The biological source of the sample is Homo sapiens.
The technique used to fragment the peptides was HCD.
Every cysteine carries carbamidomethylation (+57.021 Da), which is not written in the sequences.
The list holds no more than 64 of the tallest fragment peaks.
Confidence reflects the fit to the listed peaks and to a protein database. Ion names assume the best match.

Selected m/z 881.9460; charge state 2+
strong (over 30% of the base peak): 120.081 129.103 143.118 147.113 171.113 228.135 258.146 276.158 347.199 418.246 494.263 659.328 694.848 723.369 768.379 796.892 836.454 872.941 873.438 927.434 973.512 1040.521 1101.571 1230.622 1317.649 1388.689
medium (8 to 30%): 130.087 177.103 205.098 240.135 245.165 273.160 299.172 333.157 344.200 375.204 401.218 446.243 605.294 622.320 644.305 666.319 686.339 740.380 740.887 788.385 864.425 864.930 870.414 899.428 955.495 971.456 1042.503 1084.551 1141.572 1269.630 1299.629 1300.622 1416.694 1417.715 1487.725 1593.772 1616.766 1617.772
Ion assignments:
  147.113 y1+ +K
  276.158 y2+ +E
  494.263 y4+ +FA
  622.320 y5+ +Q
  723.369 y6+ +T
  836.454 y7+ +L
  973.512 y8+ +H
  1101.571 y9+ +Q
  1230.622 y10+ +E
  1317.649 y11+ +S
  659.328 y11++
  1388.689 y12+ +A
  694.848 y12++
  768.379 y13++ +F
  796.892 y14++ +G
  171.113 b2+ +GL
  228.135 b3+ +G
  375.204 b4+ +F
  446.243 b5+ +A
  927.434 b9+
  1040.521 b10+ +L
  1141.572 b11+ +T
  1269.630 b12+ +Q
  1416.694 b13+ +F
  1487.725 b14+ +A
  1616.766 b15+ +E
  129.103 y1-H2O+
  130.087 y1-NH3+
  258.146 y2-H2O+
  605.294 y5-NH3+
  955.495 y8-H2O+
  1084.551 y9-NH3+
  1299.629 y11-H2O+
  1300.622 y11-NH3+
  686.339 y12-NH3++
  788.385 y14-NH3++
  644.305 b7-H2O+
  143.118 a2+
  418.246 a5+
  872.941 prec-H2O++
  873.438 prec-NH3++
  177.103 int. GF-CO
  205.098 int. GF
  120.081 imm. F
  1617.772 b15+ M+1
Top hit: GLGFASEQHLTQFAEK (99%)
Theoretical neutral mass: 1761.8686 Da
Precursor mass error: +5.0 ppm
Protein's organism: Homo sapiens
Measured neutral mass: 1761.877 Da